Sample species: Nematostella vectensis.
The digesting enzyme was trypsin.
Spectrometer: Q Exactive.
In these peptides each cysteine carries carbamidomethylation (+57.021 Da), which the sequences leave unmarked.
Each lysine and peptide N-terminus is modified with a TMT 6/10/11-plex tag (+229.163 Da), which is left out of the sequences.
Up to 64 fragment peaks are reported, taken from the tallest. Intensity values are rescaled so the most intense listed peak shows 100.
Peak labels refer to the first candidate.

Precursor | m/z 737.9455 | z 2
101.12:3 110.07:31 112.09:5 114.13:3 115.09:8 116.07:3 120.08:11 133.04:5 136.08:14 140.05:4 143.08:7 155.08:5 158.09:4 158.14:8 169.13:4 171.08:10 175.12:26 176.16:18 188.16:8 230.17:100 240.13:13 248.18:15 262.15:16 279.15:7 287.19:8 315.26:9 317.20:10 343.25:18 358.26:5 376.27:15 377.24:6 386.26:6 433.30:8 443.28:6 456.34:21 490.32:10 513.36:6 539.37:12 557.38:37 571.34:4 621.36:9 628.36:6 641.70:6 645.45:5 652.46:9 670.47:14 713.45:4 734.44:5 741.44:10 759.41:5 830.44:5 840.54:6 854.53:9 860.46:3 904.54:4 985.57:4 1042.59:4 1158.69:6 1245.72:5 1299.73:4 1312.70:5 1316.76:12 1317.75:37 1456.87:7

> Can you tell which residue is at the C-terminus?
K, that is, lysine.

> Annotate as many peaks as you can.
* 376.27 = y1 +K
* 433.30 = y2 +G
* 490.32 = y3 +G
* 621.36 = y4 +M
* 734.44 = y5 +I
* 904.54 = y7 +GL
* 287.19 = b1 +G
* 386.26 = b2 +V
* 443.28 = b3 +G
* 571.34 = b4 +Q
* 628.36 = b5 +G
* 741.44 = b6 +L
* 854.53 = b7 +I
* 985.57 = b8 +M
* 1042.59 = b9 +G
* 358.26 = a2
* 713.45 = a6
* 230.17 = intact tag

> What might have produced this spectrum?
* GVGQGLIMGGK: 99%

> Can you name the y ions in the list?
y1, y2, y3, y4, y5 and y7.

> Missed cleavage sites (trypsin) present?
None present.

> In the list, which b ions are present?
b1, b2, b3, b4, b5, b6, b7, b8 and b9.

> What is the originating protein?
Vacuolar protein sorting-associated protein 13 DH-like domain-containing protein (NEMVEDRAFT_v1g229266, A7S2Q1), residues 152 to 162.